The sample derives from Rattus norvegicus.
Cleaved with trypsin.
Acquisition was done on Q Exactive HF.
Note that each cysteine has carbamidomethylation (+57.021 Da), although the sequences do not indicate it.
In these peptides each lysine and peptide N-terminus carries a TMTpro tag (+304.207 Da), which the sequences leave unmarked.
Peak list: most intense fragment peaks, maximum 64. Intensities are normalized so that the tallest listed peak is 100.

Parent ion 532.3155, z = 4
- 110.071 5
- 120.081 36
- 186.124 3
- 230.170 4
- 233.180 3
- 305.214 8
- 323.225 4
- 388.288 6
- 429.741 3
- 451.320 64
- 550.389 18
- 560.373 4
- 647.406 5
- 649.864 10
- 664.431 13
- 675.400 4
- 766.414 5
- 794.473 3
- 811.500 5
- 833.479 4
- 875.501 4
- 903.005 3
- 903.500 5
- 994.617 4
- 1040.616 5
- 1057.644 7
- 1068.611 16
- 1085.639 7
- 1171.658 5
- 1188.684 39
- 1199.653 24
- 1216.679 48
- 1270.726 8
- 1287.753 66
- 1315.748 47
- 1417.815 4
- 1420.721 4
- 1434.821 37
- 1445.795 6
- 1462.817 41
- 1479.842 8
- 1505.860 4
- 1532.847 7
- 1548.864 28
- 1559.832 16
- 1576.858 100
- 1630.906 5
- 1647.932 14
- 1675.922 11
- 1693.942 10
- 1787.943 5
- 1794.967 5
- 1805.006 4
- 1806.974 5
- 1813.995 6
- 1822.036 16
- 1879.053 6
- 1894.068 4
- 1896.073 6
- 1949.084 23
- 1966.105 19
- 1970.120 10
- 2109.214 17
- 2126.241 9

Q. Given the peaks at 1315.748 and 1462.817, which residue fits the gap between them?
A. The gap comes to 147.069. The residue that fits is phenylalanine (F), residue mass 147.068.

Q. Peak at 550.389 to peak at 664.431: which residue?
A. For a gap of 114.042, the match is asparagine (N), with residue mass 114.043.

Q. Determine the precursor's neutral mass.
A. 2125.233 Da [(m/z − 1.00728) × 4].

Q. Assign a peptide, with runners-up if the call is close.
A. REERPLMVFNVK - confident, 99%

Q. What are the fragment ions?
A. 120.081 (F immonium), 305.214 (tag ion), 429.741 (b4-NH3^2), 451.320 (y1), 550.389 (y2), 647.406 (y3-NH3), 649.864 (b8-NH3^2), 664.431 (y3), 794.473 (y4-NH3), 811.500 (y4), 875.501 (b4), 1057.644 (a6), 1068.611 (b6-NH3), 1085.639 (b6), 1188.684 (a7), 1199.653 (b7-NH3), 1216.679 (b7), 1287.753 (a8), 1315.748 (b8), 1434.821 (a9), 1445.795 (b9-NH3), 1462.817 (b9), 1548.864 (a10), 1559.832 (b10-NH3), 1576.858 (b10), 1647.932 (y11-H2O), 1675.922 (b11), 2126.241 (precursor)

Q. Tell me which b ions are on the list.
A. b4, b6, b7, b8, b9, b10 and b11.

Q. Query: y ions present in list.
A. y1, y2, y3 and y4.

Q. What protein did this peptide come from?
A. Family with sequence similarity 171, member A2 (Fam171a2, D3ZT47), residues 811 to 822.

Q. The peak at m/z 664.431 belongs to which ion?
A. Ion y3 is the peak at m/z 664.431: the last 3 residues (NVK), charge 1+.